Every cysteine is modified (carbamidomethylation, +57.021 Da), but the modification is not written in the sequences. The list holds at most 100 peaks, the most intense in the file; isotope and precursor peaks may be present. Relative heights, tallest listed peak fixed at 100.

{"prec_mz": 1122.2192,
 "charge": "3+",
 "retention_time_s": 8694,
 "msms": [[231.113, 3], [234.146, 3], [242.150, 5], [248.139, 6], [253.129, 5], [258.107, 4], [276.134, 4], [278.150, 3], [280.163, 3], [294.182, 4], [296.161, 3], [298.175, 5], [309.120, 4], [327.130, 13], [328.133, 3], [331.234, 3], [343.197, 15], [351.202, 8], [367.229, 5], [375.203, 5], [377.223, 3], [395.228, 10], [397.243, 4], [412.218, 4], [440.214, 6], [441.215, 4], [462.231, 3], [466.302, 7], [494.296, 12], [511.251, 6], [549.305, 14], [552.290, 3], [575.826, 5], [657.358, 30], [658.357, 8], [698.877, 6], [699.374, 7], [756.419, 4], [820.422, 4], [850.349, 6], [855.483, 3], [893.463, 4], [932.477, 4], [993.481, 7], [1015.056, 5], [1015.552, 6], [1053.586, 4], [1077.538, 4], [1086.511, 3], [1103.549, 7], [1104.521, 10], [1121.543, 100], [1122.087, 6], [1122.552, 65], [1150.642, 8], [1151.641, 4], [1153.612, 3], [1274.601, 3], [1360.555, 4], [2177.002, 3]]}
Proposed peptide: IQFVDWCPTGFKCGINYQPPTVVPGGDLAK (confidence 60%)
Precursor neutral mass: 3363.636 Da
Fragment assignments: b2 242.15, internal PPT-H2O 278.15, internal PTV-H2O 280.16, internal PPT 296.16, internal PTV 298.18, internal PGGD 327.13, internal PGGD M+1 328.13, y3 331.23, internal QFV 375.20, internal PPTV 395.23, internal PTVV 397.24, internal PGGDL 440.21, internal PGGDL M+1 441.22, internal PPTVV 494.30, internal PGGDLA 511.25, y12 2+ 575.83, y7 657.36, y7 M+1 658.36, y8 756.42, y9 855.48, y11 1053.59, y12 1150.64, y12 M+1 1151.64

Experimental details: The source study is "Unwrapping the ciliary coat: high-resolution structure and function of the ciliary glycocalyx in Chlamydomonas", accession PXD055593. Biological source: Chlamydomonas reinhardtii. Sample conditions: strain: M32; genotype: wild type; material: isolated cilia. Digestion protease: trypsin. Fragmentation by HCD; spectra measured on Q Exactive HF.